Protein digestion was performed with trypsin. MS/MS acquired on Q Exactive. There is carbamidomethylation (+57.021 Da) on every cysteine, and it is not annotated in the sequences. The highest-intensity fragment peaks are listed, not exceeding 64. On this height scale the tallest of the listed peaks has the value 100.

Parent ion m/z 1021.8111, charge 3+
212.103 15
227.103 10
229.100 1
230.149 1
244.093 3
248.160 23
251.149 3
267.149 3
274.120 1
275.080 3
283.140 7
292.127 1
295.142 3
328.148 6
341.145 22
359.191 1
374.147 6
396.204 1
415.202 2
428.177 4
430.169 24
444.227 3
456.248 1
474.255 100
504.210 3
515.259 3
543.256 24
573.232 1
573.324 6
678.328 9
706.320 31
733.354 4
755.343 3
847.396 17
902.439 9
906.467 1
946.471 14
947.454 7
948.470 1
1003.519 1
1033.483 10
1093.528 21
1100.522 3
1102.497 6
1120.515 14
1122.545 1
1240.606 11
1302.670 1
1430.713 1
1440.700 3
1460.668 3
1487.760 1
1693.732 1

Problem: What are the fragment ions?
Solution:
  212.103 PN internal
  227.103 PE internal
  230.149 y2-H2O
  244.093 NE internal
  248.160 y2
  251.149 HL internal
  267.149 FF-CO internal
  275.080 NC internal
  295.142 FF internal
  328.148 PET internal
  341.145 PNE internal
  359.191 y3-H2O
  374.147 VNC internal
  415.202 y7-H2O 2+
  428.177 SPNE internal
  430.169 b3
  456.248 y4-H2O
  474.255 y4
  504.210 PNEY internal
  515.259 a4
  543.256 b4
  573.324 y5
  678.328 a5
  706.320 b5
  733.354 y6
  847.396 y7
  902.439 b7
  946.471 y8
  1033.483 b8
  1093.528 y9
  1100.522 b18-NH3 2+
  1102.497 b9-H2O
  1120.515 b9
  1240.606 y10
  1440.700 y12
  1460.668 b12
  1693.732 b14-NH3

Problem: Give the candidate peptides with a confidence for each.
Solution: YEHLYPVMSPNEYSLFFVNCVPETK
P(correct): 99%
Competing matches: -

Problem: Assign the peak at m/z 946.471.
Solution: The annotation at m/z 946.471 is y8, which stands for the last 8 residues (VNCVPETK), charge 1+.

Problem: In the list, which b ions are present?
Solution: b3, b4, b5, b7, b8, b9 and b12.